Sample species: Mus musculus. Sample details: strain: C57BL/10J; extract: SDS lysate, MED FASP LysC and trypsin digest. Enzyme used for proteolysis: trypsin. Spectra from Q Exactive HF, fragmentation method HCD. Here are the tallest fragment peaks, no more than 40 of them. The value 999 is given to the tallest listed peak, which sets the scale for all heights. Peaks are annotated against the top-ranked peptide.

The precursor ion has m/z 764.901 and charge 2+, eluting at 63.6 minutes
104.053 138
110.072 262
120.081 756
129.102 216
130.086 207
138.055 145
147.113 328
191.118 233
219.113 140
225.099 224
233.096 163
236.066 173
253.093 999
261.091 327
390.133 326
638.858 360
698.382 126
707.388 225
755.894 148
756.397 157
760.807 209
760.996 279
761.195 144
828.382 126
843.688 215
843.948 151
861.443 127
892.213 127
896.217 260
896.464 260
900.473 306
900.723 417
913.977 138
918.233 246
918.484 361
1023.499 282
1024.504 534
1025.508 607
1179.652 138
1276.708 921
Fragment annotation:
ion	m/z
y_1	147.113
y_9	1179.652
y_10	1276.708
y_10++	638.858
y_11++	707.388
b_2	253.093
y_1-H2O	129.102
y_1-NH3	130.086
y_11-H2O++	698.382
a_2	225.099
precursor-H2O++	755.894
Imm-H	110.072
precursor-H2O++ iso1	756.397
Hits:
* DHPYTWRIELAK | 90%
Modified residues: none
Molecular formula: C71H105N19O19
Intensity explained: 37%
Bond coverage: 4 of 11
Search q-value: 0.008
Protein: Protein phosphatase methylesterase 1 (Ppme1, Q8BVQ5)
Protein positions: 282-293
Species: Mus musculus
Precursor neutral mass: 1527.787 Da
Residues the ladder does not order: Y4-A11